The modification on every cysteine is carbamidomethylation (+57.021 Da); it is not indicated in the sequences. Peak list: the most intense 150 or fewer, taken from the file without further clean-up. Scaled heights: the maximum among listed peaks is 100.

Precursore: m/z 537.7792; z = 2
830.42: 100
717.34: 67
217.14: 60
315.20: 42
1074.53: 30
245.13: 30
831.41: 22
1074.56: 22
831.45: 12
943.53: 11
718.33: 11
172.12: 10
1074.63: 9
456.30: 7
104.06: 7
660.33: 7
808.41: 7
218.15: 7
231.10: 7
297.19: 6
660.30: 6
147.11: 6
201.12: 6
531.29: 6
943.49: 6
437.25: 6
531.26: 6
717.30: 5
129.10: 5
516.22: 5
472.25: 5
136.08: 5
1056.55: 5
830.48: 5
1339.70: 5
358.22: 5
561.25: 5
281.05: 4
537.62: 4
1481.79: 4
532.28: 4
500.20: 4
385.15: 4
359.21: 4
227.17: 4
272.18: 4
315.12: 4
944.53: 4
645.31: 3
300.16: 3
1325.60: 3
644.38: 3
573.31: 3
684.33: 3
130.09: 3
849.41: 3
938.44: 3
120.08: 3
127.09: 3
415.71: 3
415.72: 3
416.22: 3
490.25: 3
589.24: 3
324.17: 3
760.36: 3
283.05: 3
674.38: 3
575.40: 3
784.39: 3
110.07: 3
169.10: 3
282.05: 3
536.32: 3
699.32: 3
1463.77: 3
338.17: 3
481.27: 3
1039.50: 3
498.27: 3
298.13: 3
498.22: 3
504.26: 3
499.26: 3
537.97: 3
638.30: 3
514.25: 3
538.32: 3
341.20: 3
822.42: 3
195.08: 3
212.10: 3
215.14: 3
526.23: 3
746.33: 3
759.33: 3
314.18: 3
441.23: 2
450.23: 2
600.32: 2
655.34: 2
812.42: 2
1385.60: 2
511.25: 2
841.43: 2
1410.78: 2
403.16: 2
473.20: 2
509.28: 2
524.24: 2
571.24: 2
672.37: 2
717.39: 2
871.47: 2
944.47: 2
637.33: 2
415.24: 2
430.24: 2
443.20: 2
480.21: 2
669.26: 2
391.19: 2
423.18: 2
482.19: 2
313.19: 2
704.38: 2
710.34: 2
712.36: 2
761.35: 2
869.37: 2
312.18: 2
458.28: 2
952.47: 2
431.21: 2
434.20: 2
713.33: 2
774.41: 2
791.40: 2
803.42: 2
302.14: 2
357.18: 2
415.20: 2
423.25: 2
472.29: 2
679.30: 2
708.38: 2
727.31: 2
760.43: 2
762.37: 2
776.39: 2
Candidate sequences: {"MLLGETDPAK": "99%"}
PTMs: none; Molecular formula: C46H79N11O16S; Precursor mass error: +1.1 ppm; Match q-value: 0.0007; Residues the ladder does not order: E5-D7
Matched peaks:
m/z 147.11: y1
m/z 218.15: y2
m/z 315.20: y3
m/z 660.33: y6
m/z 717.34: y7
m/z 830.42: y8
m/z 943.49: y9
m/z 472.25: y9(2+)
m/z 245.13: b2
m/z 358.22: b3
m/z 415.24: b4
m/z 760.36: b7
m/z 129.10: y1-18
m/z 201.12: y2-17
m/z 297.19: y3-18
m/z 514.25: y5-17
m/z 699.32: y7-18
m/z 812.42: y8-18
m/z 217.14: a2
m/z 227.17: int(LL)
m/z 231.10: int(ET)
m/z 104.06: immonium M

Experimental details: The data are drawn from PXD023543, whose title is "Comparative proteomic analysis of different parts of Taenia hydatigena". The sample was prepared from Taenia hydatigena. Cleavage enzyme: trypsin. Acquired on TripleTOF 5600.